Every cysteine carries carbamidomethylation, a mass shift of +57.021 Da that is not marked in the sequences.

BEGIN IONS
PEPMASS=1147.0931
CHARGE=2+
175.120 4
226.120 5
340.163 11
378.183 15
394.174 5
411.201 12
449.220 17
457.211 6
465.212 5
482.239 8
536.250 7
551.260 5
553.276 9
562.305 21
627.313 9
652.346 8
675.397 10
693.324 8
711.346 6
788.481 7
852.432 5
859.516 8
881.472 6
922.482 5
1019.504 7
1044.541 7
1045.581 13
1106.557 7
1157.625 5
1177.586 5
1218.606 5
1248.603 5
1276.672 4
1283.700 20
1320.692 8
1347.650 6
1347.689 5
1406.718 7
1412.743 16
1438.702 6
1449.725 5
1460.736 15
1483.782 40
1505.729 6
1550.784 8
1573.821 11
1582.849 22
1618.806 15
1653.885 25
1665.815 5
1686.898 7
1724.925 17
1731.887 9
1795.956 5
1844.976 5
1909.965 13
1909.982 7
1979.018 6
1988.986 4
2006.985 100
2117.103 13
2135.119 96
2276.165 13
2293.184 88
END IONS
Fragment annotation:
378.183 → y3 +CAK
449.220 → y4 +A
562.305 → y5 +L
788.481 → y7 +LI
859.516 → y8 +A
1283.700 → y11 +HTW
1412.743 → y12 +E
1483.782 → y13 +A
1582.849 → y14 +V
1653.885 → y15 +A
1724.925 → y16 +A
1795.956 → y17 +A
2135.119 → y21
711.346 → b9
1248.603 → b14
1505.729 → b16 +WA
1618.806 → b17 +L
1731.887 → b18 +I
1844.976 → b19 +L
2117.103 → y21-H2O
551.260 → b7-H2O
2293.184 → parent
226.120 → internal APG
340.163 → internal PGAN
411.201 → internal PGANA
482.239 → internal PGANAA
Top hit: SAPGANAAAVAEHTWALILACAK (99%)
Mods: only the fixed ones
Formula: C101H161N29O30S
Calculated monoisotopic mass: 2292.1685 Da
Mass error: +1.4 ppm
Matched intensity: 58%
Precursor neutral mass: 2292.172 Da

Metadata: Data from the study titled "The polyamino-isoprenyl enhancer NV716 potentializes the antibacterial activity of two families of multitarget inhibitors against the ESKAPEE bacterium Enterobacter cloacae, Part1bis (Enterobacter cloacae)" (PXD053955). The specimen is from Enterobacter cloacae. Conditions of this sample: strain: ATCC 23355; material: cell lysate; extract: streptavidin enrichment of click-labelled proteins. The digesting enzyme was trypsin. Which instrument? Q Exactive Plus. Fragments with a clear isotope pattern were recalculated as singly charged ions.